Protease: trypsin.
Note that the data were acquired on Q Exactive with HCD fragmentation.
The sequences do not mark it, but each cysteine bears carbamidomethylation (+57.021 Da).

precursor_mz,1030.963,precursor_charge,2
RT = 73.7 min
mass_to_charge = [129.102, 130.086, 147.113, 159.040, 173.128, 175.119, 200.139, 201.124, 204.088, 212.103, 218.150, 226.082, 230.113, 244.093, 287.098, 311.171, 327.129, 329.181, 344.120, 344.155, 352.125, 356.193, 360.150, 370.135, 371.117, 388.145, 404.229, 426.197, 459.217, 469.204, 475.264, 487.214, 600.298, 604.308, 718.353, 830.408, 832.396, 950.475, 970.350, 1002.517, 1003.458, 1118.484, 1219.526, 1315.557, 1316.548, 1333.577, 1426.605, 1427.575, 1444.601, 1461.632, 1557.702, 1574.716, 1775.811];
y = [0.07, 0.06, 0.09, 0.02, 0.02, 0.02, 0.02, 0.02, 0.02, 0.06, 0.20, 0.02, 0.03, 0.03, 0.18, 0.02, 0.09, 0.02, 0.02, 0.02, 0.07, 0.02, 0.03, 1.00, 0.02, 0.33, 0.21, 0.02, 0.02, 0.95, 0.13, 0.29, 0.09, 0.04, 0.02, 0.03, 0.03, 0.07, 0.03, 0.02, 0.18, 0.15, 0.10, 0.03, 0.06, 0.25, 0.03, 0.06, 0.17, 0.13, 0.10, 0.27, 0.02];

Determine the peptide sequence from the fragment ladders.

The precursor is at m/z 1030.963, its charge is 2+, and its neutral mass is 2059.911 Da.

For the y series, read from the C-terminus and start from water plus a proton (19.018):
y1 147.113: +128.095 = K
y2 218.150: +71.037 = A
y3 404.229: +186.079 = W
y4 475.264: +71.035 = A
y5 604.308: +129.044 = E
y6 718.353: +114.045 = N
y7 832.396: +114.043 = N
y9 1003.458: +171.062 = possibly G + N
y10 1118.484: +115.026 = D
y11 1219.526: +101.042 = T
y12 1333.577: +114.051 = N
y13 1461.632: +128.055 = Q
y14 1574.716: +113.084 = L/I
From the final y ion to the whole peptide (MH+): 486.20 = residues not identified by this step

Take a proton (1.007) as the start and read the b series from the N-terminus:
b1 159.040: +158.033 = D with the terminal +43.01
b2 287.098: +128.058 = Q
b3 388.145: +101.047 = T
b4 487.214: +99.069 = V
b5 600.298: +113.084 = L/I

From these steps alone: (+43.01)-DQTVLQNTD<gap 171.062>NNEAWAK. Each L may be isoleucine.

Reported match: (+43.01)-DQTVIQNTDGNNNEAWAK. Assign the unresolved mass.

GN weighs 171.064, for the gap of 171.062.
Whole peptide: calculated 2059.920 Da, measured 2059.911.

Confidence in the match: probable, 85%
What each peak is: b3-H2O 370.135; b4-H2O 469.204; b3 388.145; b4 487.214; y14 1574.716; y12 1333.577; y3 404.229; y2 218.150; b2 287.098; y9 1003.458; y13-NH3 1444.601; y10 1118.484; y4 475.264; y13 1461.632; y11 1219.526; y14-NH3 1557.702; y1 147.113; b5 600.298; y1-H2O 129.102; int(QT-H2O) 212.103; y1-NH3 130.086; y12-NH3 1316.548; y5 604.308; y7 832.396; int(NE) 244.093; int(QT) 230.113; a3 360.150; y12-H2O 1315.557; y6 718.353; a4 459.217; b3-NH3 371.117; int(QNT) 344.155; b1 159.040; int(QTV-H2O) 311.171; int(QTV) 329.181; int(NE-H2O) 226.082; int(IQN) 356.193; y2-NH3 201.124; y2-H2O 200.139